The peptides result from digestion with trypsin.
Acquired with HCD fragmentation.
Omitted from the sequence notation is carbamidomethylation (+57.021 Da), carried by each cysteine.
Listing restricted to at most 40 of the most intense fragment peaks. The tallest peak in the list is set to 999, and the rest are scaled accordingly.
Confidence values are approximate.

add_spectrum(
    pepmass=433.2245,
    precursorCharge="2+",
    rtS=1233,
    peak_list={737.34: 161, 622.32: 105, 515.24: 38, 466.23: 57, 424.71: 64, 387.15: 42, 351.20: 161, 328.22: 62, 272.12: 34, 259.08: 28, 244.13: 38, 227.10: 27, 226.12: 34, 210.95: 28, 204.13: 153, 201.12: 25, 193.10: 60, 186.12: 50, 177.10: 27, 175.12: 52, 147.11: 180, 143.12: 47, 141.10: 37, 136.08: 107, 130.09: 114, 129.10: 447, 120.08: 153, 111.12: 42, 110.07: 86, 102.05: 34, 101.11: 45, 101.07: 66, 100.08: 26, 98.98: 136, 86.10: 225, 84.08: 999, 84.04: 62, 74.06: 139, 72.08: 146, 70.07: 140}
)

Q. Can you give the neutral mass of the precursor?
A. Taking the proton mass 1.00728 off the m/z and then multiplying by 2 gives 864.434 Da.

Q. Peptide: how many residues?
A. 8 residues long.

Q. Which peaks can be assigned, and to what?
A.
y1 +K: 147.11
y2 +G: 204.13
y3 +F: 351.20
y4 +D: 466.23
y6 +GV: 622.32
y7 +D: 737.34
b2 +KD: 244.13
b5 +GVD: 515.24
y1-H2O: 129.10
y1-NH3: 130.09
y2-H2O: 186.12
b2-H2O: 226.12
b2-NH3: 227.10
a1: 101.11
prec-NH3^2: 424.71
int DGV: 272.12
int DGVD: 387.15
imm V: 72.08
imm K-NH3: 84.08
imm F: 120.08

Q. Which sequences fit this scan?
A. KDGVDFGK [0.99]

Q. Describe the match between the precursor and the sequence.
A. The error is +0.4 ppm, given a calculated m/z of 433.2243.

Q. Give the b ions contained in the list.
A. b2 and b5.